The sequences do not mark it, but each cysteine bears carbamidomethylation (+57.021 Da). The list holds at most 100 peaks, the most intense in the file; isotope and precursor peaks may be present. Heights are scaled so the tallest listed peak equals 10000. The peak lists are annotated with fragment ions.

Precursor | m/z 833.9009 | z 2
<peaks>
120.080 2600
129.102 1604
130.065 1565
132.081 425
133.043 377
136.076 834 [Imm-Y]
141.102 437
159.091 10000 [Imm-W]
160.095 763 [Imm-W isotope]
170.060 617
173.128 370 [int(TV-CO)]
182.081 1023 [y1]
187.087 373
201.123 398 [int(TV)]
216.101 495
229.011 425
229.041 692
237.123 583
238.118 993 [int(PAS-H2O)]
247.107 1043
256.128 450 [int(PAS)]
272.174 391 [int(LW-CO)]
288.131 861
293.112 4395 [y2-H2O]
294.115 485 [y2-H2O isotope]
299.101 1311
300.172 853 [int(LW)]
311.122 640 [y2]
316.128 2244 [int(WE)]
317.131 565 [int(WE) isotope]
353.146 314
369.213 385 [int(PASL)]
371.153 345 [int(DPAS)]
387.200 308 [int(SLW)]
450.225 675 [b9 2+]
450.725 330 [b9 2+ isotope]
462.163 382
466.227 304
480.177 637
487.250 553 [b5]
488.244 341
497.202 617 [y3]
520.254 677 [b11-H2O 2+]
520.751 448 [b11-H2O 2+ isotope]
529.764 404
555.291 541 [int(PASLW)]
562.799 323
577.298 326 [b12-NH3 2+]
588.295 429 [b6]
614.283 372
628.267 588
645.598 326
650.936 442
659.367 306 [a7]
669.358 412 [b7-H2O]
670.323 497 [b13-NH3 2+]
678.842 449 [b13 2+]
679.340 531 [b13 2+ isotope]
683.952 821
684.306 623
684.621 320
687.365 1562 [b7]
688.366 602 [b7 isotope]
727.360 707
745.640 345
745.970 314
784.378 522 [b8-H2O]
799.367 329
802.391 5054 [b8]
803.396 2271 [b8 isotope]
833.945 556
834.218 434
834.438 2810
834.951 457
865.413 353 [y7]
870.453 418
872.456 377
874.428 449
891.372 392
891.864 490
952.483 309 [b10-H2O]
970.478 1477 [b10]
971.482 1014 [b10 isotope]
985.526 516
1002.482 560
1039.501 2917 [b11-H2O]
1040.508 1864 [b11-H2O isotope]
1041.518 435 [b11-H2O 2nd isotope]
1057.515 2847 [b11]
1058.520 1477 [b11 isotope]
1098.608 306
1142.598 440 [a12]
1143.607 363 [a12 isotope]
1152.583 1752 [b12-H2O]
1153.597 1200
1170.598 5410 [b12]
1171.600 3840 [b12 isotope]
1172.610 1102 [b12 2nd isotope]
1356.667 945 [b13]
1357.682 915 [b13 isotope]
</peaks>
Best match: KASAETVDPASLWEY
ID confidence: high, 99%
Other candidates: none found
PTMs: none | Formula: C75H111N17O26 | Error: -0.8 ppm | Bonds covered: 10 of 14 | Taxon: Homo sapiens | Stretches of unproven order: K1-E5

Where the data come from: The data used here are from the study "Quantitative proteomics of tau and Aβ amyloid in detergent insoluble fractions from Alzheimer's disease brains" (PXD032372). Taxonomy: Homo sapiens. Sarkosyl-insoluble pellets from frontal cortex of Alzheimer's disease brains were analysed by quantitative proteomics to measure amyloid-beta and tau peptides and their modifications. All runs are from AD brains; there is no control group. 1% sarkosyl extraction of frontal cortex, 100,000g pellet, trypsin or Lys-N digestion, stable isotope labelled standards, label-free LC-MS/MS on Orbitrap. Sample details: material: frontal cortex; clinical group: Alzheimer's disease. Proteins were cut into peptides with Lys-N. Spectra were recorded on Orbitrap Eclipse using HCD fragmentation.